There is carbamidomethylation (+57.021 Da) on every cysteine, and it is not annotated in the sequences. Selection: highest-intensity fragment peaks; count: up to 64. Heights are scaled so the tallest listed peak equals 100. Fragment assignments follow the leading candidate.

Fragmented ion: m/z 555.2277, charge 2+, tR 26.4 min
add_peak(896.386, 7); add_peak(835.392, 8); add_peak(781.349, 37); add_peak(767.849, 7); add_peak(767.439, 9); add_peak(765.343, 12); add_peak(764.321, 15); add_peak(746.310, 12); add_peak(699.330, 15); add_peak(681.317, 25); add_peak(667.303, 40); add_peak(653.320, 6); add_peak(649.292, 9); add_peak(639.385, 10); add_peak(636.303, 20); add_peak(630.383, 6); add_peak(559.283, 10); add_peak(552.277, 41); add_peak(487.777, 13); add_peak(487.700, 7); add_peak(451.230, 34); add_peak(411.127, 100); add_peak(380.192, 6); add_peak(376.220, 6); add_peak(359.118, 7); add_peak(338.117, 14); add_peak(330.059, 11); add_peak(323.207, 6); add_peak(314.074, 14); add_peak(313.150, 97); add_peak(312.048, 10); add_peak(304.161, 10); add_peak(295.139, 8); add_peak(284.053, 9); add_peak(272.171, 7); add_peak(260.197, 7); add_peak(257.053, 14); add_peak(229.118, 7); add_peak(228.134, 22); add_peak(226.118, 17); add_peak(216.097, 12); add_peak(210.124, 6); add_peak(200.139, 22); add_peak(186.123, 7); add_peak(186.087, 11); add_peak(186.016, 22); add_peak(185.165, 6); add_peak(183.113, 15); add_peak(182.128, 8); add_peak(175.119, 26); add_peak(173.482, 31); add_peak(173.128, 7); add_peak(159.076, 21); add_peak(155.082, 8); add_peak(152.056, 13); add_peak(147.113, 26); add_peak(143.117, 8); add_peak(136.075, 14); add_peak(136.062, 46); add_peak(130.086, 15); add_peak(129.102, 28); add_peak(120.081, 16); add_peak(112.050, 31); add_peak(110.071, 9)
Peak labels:
186.016: y1
257.053: y2
314.074: y3
411.127: y4
228.134: b2
699.330: b7
159.076: y2-H3PO4
216.097: y3-H3PO4
313.150: y4-H3PO4
210.124: b2-H2O
323.207: b3-H2O
552.277: b6-H2O
681.317: b7-H2O
835.392: b9-H2O
200.139: a2
226.118: int. PGA
359.118: int. DGGE
Proposed sequence: QVLDGGEPGAS(ph)
Match probability: 99%
PTMs: phosphorylation on S11
Calculated mass: 1108.4438 Da
Mass error: -2.6 ppm
Explained intensity: 40%
Bonds covered: 5 of 10
Precursor neutral mass: 1108.441 Da
Order taken from the database: Q1-V2, L3-E7

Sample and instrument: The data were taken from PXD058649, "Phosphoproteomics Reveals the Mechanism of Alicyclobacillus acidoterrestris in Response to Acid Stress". Sample: Alicyclobacillus acidoterrestris. The enzyme used for digestion was trypsin. Recorded with HCD fragmentation (instrument: Q Exactive HF).